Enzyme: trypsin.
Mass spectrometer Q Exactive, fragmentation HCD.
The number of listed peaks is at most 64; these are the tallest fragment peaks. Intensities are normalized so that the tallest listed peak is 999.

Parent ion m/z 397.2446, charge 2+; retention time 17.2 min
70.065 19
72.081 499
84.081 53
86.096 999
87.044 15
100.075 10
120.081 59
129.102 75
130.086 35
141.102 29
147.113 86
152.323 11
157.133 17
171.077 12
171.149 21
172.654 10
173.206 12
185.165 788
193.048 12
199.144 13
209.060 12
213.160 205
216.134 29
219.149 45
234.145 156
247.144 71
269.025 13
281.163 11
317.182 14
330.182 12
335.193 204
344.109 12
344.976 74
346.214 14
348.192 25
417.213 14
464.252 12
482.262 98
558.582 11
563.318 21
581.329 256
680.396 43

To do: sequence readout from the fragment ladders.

From precursor m/z 397.2446 and charge 2+, the neutral mass comes to 792.475 Da.

y ladder (C-terminus first), start = water + proton (19.018):
y1 147.113: +128.095 = K
y2 234.145: +87.032 = S
y3 335.193: +101.048 = T
y4 482.262: +147.069 = F
y5 581.329: +99.067 = V
y6 680.396: +99.067 = V
Difference between MH+ and the last y ion: 113.09 = L/I

matched_peptide = LVVFTSK; calculated_mass = 792.475 Da. Caveat: nothing in these steps tells L from I.

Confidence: confident, 99%
Peak annotations: 72.081 -> imm V | 84.081 -> imm K-17 | 86.096 -> imm L/I | 120.081 -> imm F | 129.102 -> y1-18 | 130.086 -> y1-17 | 147.113 -> y1 | 171.149 -> internal VV-28 | 185.165 -> a2 | 199.144 -> internal VV | 213.160 -> b2 | 216.134 -> y2-18 | 219.149 -> internal VF-28 | 234.145 -> y2 | 247.144 -> internal VF | 317.182 -> y3-18 | 330.182 -> internal VFT-18 | 335.193 -> y3 | 346.214 -> internal VVF | 348.192 -> internal VFT | 464.252 -> y4-18 | 482.262 -> y4 | 563.318 -> y5-18 | 581.329 -> y5 | 680.396 -> y6